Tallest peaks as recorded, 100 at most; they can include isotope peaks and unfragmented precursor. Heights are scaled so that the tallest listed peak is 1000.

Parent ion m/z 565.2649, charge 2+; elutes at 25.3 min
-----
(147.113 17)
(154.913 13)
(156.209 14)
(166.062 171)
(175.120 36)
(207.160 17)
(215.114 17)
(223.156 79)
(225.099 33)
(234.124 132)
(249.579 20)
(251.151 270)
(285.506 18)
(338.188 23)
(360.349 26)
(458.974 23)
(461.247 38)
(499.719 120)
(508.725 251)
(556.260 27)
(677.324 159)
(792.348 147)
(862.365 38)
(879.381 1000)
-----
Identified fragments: 175.120 y1 +R, 461.247 y5, 677.324 y7 +SE, 792.348 y8 +D, 879.381 y9 +S, 508.725 y10(2+) +H, 251.151 b2 +IH, 338.188 b3 +S, 862.365 y9-17, 499.719 y10-18(2+), 223.156 a2, 556.260 p-18(2+), 225.099 HS internal
Peptide call: IHSDSEGAGTR (prob. 0.99)
Elemental formula: C44H72N16O19; Error: -0.6 ppm; Intensity explained: 83%; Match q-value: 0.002; Order not shown by the fragments: S5-E6, G7-T10

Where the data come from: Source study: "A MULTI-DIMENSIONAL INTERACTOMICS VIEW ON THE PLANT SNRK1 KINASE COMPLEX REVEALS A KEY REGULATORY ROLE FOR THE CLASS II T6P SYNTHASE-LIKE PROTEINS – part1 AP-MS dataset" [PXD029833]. Source species: Arabidopsis thaliana. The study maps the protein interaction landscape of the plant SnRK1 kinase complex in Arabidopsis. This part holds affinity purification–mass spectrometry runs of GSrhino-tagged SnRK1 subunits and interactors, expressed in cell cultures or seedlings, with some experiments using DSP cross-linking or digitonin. Digest: trypsin.